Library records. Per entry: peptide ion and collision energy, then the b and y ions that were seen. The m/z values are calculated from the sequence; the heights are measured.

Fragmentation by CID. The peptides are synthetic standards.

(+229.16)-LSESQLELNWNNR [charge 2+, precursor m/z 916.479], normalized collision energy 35
289.162,"1.00" [y2];
343.254,"24.00" [b1];
403.205,"7.00" [y3];
430.286,"17.00" [b2];
529.773,"3.00" [y8^2+];
559.329,"43.99" [b3];
589.284,"21.00" [y4];
646.361,"16.00" [b4];
703.327,"32.01" [y5];
745.355,"2.00" [y12^2+];
774.419,"50.98" [b5];
816.411,"77.98" [y6];
887.504,"48.00" [b6];
945.454,"32.01" [y7];
1016.546,"100.00" [b7];
1058.538,"34.01" [y8];
1129.630,"42.99" [b8];
1186.596,"15.00" [y9];
1243.673,"37.99" [b9];
1273.628,"64.99" [y10];
1402.671,"16.00" [y11];
1429.752,"11.00" [b10];
1489.703,"66.02" [y12];
1543.795,"8.00" [b11];
1657.838,"13.00" [b12]

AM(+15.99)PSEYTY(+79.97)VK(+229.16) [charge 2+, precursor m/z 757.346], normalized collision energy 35
376.276,"7.00" [y1];
475.344,"6.00" [y2];
532.207,"2.00" [b5];
648.310,"100.00" [y8^2+];
695.271,"5.00" [b6];
718.374,"8.00" [y3];
721.827,"2.00" [y9^2+];
796.318,"1.00" [b7];
819.422,"8.00" [y4];
982.485,"10.00" [y5];
1039.348,"3.00" [b8];
1111.527,"1.00" [y6];
1138.416,"3.00" [b9];
1295.612,"6.00" [y8]

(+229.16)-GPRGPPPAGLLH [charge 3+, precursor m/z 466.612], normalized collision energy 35
156.077,"13.00" [y1];
269.161,"3.00" [y2];
270.676,"2.00" [b3^2+];
299.187,"1.00" [b4^2+];
444.766,"1.00" [b7^2+];
480.285,"1.00" [b8^2+];
508.796,"9.00" [b9^2+];
565.338,"64.01" [b10^2+];
607.356,"7.00" [y6];
621.880,"100.00" [b11^2+];
704.409,"1.00" [y7];
1016.584,"1.00" [b9];
1129.668,"2.00" [b10]

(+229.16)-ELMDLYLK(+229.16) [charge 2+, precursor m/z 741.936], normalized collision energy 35
359.213,"21.00" [b1];
376.276,"26.00" [y1];
472.297,"18.99" [b2];
489.360,"23.00" [y2];
603.337,"17.00" [b3];
652.423,"26.00" [y3];
718.364,"100.00" [b4];
765.507,"79.00" [y4];
831.448,"25.00" [b5];
880.534,"25.00" [y5];
994.512,"26.00" [b6];
1011.575,"21.00" [y6];
1107.596,"18.01" [b7];
1124.659,"21.00" [y7]

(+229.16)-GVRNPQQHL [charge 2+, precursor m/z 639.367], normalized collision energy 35
269.161,"7.00" [y2];
287.192,"2.00" [b1];
386.260,"2.00" [b2];
397.219,"1.00" [y3];
441.261,"4.00" [b6^2+];
496.275,"1.00" [y8^2+];
505.291,"15.00" [b7^2+];
525.278,"2.00" [y4];
542.361,"6.00" [b3];
573.820,"100.00" [b8^2+];
622.331,"20.00" [y5];
656.404,"11.00" [b4];
736.374,"4.00" [y6];
881.515,"8.00" [b6];
892.475,"2.00" [y7];
991.543,"2.00" [y8];
1009.574,"18.99" [b7]

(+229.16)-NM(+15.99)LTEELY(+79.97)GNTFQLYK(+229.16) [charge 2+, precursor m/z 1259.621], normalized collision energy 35
376.276,"41.99" [y1];
491.249,"17.00" [b2];
539.339,"75.98" [y2];
604.333,"20.00" [b3];
652.423,"66.99" [y3];
705.380,"31.01" [b4];
721.850,"2.00" [y9^2+];
778.392,"2.00" [y10^2+];
780.482,"49.00" [y4];
834.423,"47.00" [b5];
842.913,"4.00" [y11^2+];
907.434,"3.00" [y12^2+];
927.550,"50.98" [y5];
957.958,"9.00" [y13^2+];
963.465,"52.00" [b6];
1014.500,"6.00" [y14^2+];
1028.598,"48.00" [y6];
1076.550,"49.00" [b7];
1088.018,"3.00" [y15^2+];
1142.641,"25.00" [y7];
1199.662,"100.00" [y8];
1319.579,"38.99" [b8];
1376.601,"9.00" [b9];
1442.692,"43.99" [y9];
1490.644,"15.00" [b10];
1555.776,"47.00" [y10];
1591.691,"6.00" [b11];
1684.818,"4.00" [y11];
1738.760,"11.00" [b12];
1813.861,"7.00" [y12];
1866.818,"16.00" [b13];
1914.909,"23.00" [y13];
1979.902,"18.99" [b14]

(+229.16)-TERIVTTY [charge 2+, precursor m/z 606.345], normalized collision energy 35
182.081,"7.00" [y1];
283.129,"20.00" [y2];
331.218,"7.00" [b1];
365.226,"9.00" [b4^2+];
384.177,"5.00" [y3];
414.761,"14.00" [b5^2+];
441.240,"7.00" [y7^2+];
460.260,"46.00" [b2];
465.285,"28.00" [b6^2+];
483.245,"3.00" [y4];
515.808,"100.00" [b7^2+];
616.362,"6.00" [b3];
729.446,"4.00" [b4];
752.430,"24.00" [y6];
828.514,"15.00" [b5];
881.473,"6.00" [y7];
929.562,"10.00" [b6];
1030.609,"8.00" [b7]